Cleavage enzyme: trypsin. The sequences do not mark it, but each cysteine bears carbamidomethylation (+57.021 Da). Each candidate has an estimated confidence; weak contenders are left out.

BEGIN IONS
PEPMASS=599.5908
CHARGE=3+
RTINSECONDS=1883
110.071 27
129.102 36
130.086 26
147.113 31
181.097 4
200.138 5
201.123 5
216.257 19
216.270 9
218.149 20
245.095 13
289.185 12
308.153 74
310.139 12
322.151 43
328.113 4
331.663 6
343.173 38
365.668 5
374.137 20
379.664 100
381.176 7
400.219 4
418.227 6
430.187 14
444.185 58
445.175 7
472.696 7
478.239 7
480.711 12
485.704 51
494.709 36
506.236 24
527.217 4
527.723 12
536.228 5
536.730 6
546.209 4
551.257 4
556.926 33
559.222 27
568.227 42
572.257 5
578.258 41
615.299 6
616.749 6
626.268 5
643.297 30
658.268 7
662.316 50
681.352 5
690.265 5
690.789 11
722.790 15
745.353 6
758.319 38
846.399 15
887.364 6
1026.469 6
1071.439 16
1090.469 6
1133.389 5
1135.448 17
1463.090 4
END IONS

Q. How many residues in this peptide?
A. Residues: 15.

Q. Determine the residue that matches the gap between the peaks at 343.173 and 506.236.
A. Observed 163.063, residue mass 163.063, matched to tyrosine (Y).

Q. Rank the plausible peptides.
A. ARDYHDETM(ox)PM(ox)EAAK (0.99)

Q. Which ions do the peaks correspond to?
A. 379.664 -> b6^2, 444.185 -> b7^2, 485.704 -> b8-H2O^2, 662.316 -> y6, 322.151 -> b5^2, 568.227 -> b9^2, 578.258 -> prec-CH4SO^3, 758.319 -> b6, 343.173 -> b3, 129.102 -> y1-H2O, 494.709 -> b8^2, 147.113 -> y1, 643.297 -> b5, 110.071 -> imm. H, 559.222 -> b9-H2O^2, 130.086 -> y1-NH3, 506.236 -> b4, 374.137 -> internal PM(ox)E, 218.149 -> y2, 1135.448 -> b9, 846.399 -> y8-CH4SO, 245.095 -> internal M(ox)P, 289.185 -> y3, 445.175 -> internal PM(ox)EA, 478.239 -> a4, 418.227 -> y4, 745.353 -> y7-CH4SO, 1090.469 -> y10-CH4SO, 331.663 -> y6^2, 616.749 -> b10^2, 887.364 -> b7, 615.299 -> a5, 626.268 -> b5-NH3, 572.257 -> internal RDYH, 201.123 -> y2-NH3, 200.138 -> y2-H2O, 690.265 -> b11^2, 400.219 -> y4-H2O

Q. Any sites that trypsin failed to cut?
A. The peptide has 1, after R2.

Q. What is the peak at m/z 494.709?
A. Ion: b8^2. m/z: 494.709. Corresponds to the first 8 residues (ARDYHDET), charge 2+.